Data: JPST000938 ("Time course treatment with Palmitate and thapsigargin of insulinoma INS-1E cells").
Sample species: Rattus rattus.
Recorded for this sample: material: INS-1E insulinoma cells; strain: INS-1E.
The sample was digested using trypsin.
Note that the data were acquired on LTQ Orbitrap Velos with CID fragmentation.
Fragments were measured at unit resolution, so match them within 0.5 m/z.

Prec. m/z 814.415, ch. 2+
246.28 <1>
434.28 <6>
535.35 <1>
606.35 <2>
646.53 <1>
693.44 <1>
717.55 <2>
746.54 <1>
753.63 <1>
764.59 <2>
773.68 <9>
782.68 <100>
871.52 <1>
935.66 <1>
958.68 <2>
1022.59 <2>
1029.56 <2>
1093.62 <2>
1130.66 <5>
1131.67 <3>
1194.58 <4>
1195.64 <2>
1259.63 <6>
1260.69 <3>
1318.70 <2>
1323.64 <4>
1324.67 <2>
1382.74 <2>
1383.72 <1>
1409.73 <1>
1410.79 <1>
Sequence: [iTRAQ8plex]-ETASAM[Oxidation]ATLGEAR (high, 90%)
Theoretical neutral mass: 1626.8190 Da
Explained intensity: 11%
Bond coverage: 3 of 12
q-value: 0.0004
Precursor neutral mass: 1626.815 Da
Fragment assignments:
246.28 <1> y2
434.28 <6> b1
535.35 <1> none
606.35 <2> none
646.53 <1> none
693.44 <1> none
717.55 <2> none
746.54 <1> none
753.63 <1> none
764.59 <2> b5
773.68 <9> none
782.68 <100> none
871.52 <1> none
935.66 <1> none
958.68 <2> none
1022.59 <2> none
1029.56 <2> none
1093.62 <2> none
1130.66 <5> none
1131.67 <3> none
1194.58 <4> y12
1195.64 <2> y12 13C
1259.63 <6> none
1260.69 <3> none
1318.70 <2> none
1323.64 <4> none
1324.67 <2> none
1382.74 <2> b11
1383.72 <1> b11 13C
1409.73 <1> none
1410.79 <1> none